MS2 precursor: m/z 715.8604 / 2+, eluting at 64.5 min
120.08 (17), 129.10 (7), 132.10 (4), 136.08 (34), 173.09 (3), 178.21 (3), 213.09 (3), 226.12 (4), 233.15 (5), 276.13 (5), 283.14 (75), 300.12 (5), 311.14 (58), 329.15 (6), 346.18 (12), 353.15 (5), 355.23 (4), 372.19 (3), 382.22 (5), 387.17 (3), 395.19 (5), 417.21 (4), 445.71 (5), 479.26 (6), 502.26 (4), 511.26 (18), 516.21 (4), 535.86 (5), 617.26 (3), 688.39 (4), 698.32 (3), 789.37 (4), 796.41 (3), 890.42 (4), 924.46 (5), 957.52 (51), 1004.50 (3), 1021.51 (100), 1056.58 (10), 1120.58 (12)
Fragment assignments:
y8+: 1021.51
a2+: 283.14
b2+: 311.14
y8-CH4SO+: 957.52
imm Y: 136.08
y8++: 511.26
imm F: 120.08
y9+: 1120.58
y9-CH4SO+: 1056.58
y8-CH4SO++: 479.26
y7+: 924.46
PQR internal: 382.22
y2+: 233.15
PQRPYM(+15.99) internal: 789.37
PQ internal: 226.12
y8-H2O++: 502.26
y1+: 132.10
y6+: 796.41
Possible peptides:
* FYVPQRPYM(+15.99)TL (99%)
Modifications: oxidation on M9; Chemical formula: C68H99N15O17S; Monoisotopic mass: 1429.7064 Da; Error: -0.1 ppm; Matched intensity: 80%; Backbone bonds with an ion: 6 of 10; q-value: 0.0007; From protein: ATP-binding cassette sub-family D member 3 (ABCD3, P28288); Taxon: Homo sapiens; Order not fixed by the main ion series: F1-Y2, R6-M9

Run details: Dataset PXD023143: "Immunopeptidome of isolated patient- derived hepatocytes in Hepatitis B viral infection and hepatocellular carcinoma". This one is from Homo sapiens. Sample details: extract: HLA-I bound peptides (immunoprecipitation). Peptides analyzed as is, no protease digest. Run on Orbitrap Fusion Lumos, fragmented with HCD.